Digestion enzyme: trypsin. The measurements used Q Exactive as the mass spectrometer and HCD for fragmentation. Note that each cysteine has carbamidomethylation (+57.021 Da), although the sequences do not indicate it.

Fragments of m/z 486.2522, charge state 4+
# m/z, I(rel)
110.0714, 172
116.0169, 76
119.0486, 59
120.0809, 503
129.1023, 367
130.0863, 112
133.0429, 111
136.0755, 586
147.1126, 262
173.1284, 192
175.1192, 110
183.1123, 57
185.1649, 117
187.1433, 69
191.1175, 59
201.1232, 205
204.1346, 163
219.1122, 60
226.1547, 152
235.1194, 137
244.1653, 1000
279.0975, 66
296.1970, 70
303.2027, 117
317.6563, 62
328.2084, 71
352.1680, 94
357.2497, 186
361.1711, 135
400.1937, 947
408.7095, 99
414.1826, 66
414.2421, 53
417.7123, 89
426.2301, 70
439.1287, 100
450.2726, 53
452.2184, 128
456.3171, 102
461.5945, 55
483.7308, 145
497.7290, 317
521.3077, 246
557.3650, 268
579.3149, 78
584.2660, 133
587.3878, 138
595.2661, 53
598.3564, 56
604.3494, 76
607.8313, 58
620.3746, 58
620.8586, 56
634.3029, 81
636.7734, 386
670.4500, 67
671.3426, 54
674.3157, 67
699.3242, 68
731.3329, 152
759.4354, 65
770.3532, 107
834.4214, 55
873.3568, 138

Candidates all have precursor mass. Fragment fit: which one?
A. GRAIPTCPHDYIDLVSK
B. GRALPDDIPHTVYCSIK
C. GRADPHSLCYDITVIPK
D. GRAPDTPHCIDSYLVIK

Candidate C. Matched b and y ions: 1 for A, 1 for B, 14 for C and 1 for D.

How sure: near certain
Explained peaks:
- immonium H, 110.0714
- y1-H2O+, 129.1023
- y1-NH3+, 130.0863
- immonium C(cam), 133.0429
- immonium Y, 136.0755
- y1+, 147.1126
- int SL-CO, 173.1284
- int SL-H2O, 183.1123
- int SL, 201.1232
- y2-H2O+, 226.1547
- int PH, 235.1194
- y2+, 244.1653
- int YD, 279.0975
- b6++, 317.6563
- b7-H2O++, 352.1680
- y3+, 357.2497
- b7++, 361.1711
- b4+, 400.1937
- b8-H2O++, 408.7095
- b8++, 417.7123
- int CYD, 439.1287
- y4+, 456.3171
- b9++, 497.7290
- y5+, 557.3650
- int PHSLC, 595.2661
- b6+, 634.3029
- b11++, 636.7734
- y6+, 670.4500
- b8+, 834.4214